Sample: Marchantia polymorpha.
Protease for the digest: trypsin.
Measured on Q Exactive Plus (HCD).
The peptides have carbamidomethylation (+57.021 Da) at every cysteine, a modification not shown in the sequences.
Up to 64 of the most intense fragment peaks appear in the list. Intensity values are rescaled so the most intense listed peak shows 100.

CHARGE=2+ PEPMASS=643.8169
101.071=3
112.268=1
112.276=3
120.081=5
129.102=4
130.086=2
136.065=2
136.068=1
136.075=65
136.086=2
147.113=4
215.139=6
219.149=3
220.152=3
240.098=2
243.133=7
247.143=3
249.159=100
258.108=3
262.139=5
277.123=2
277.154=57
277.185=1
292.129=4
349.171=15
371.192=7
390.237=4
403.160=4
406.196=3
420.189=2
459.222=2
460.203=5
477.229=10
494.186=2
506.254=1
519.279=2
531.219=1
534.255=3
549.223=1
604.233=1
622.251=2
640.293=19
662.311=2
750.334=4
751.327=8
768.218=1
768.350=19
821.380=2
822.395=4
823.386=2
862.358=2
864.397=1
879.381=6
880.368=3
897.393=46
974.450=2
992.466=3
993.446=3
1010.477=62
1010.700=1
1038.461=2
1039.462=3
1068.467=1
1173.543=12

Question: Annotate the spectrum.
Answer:
147.113 → y(1) +K
262.139 → y(2) +D
349.171 → y(3) +S
477.229 → y(4) +Q
640.293 → y(5) +Y
768.350 → y(6) +Q
897.393 → y(7) +E
1010.477 → y(8) +I
1173.543 → y(9) +Y
277.154 → b(2) +LY
390.237 → b(3) +I
519.279 → b(4) +E
129.102 → y(1)-H2O
130.086 → y(1)-NH3
459.222 → y(4)-H2O
460.203 → y(4)-NH3
750.334 → y(6)-H2O
751.327 → y(6)-NH3
879.381 → y(7)-H2O
880.368 → y(7)-NH3
992.466 → y(8)-H2O
993.446 → y(8)-NH3
249.159 → a(2)
215.139 → int(IE-CO)
240.098 → int(EQ-H2O)
243.133 → int(IE)
258.108 → int(EQ)
292.129 → int(QY)
371.192 → int(IEQ)
406.196 → int(YIE)
420.189 → int(QYQ)
494.186 → int(YQSD)
534.255 → int(YIEQ)
101.071 → Imm-Q
136.075 → Imm-Y

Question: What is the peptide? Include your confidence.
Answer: LYIEQYQSDK, 0.99